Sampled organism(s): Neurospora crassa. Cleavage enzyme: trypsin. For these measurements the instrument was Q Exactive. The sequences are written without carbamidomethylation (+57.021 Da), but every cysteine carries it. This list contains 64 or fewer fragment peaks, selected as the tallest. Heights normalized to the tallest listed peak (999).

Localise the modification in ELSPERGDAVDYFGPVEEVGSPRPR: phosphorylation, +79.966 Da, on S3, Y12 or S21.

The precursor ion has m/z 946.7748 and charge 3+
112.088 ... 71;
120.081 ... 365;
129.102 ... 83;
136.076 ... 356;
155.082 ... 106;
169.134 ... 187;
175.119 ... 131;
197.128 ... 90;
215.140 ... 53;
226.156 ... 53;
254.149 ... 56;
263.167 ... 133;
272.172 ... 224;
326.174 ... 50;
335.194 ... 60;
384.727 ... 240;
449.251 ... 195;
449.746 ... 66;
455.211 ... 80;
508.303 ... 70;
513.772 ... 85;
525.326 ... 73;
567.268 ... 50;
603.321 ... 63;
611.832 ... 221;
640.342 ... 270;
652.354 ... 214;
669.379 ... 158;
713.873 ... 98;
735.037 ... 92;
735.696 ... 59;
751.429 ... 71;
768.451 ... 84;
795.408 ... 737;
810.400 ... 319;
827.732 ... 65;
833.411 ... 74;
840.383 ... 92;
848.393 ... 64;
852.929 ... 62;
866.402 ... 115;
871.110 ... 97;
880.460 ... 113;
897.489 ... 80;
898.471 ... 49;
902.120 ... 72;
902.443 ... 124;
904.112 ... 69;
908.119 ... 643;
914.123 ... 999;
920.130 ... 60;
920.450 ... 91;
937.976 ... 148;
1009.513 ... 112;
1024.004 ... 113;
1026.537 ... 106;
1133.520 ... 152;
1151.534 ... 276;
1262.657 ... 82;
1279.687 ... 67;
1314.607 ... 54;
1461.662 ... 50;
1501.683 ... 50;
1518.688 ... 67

There is a fit between y14(2+) at 795.408, y17(2+) at 937.976 and y19(2+) at 1024.004 and S3, and none between y14(2+) at 795.408, y17(2+) at 937.976 and y19(2+) at 1024.004 and Y12. Evidence: y7(2+) at 384.727, y12(2+) at 640.342 and y14(2+) at 795.408. Fits S3. Does not fit S21. The site is S3, and the peptide is written ELS(ph)PERGDAVDYFGPVEEVGSPRPR.

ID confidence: secure, 99%
Peak identities:
R-NH3 immonium 112.088
F immonium 120.081
Y immonium 136.076
int GP 155.082
int PV-CO 169.134
y1 175.119
int PV 197.128
a2 215.140
int GPV 254.149
y4(2+) 263.167
y2 272.172
int PVE 326.174
y6(2+) 335.194
y7(2+) 384.727
y8(2+) 449.251
int PVEE 455.211
y4-NH3 508.303
y9(2+) 513.772
y4 525.326
y11-NH3(2+) 603.321
y11(2+) 611.832
y12(2+) 640.342
y6-NH3 652.354
y6 669.379
y13(2+) 713.873
y7-NH3 751.429
y7 768.451
y14(2+) 795.408
y22(3+) 810.400
y15(2+) 852.929
b8-H3PO4 866.402
y8-NH3 880.460
y8 897.489
parent-H3PO4(3+) 914.123
y17(2+) 937.976
y9-NH3 1009.513
y19(2+) 1024.004
y9 1026.537
b11-H3PO4 1151.534
y12-NH3 1262.657
y12 1279.687
b12-H3PO4 1314.607
b13-H3PO4 1461.662
b14-H3PO4 1518.688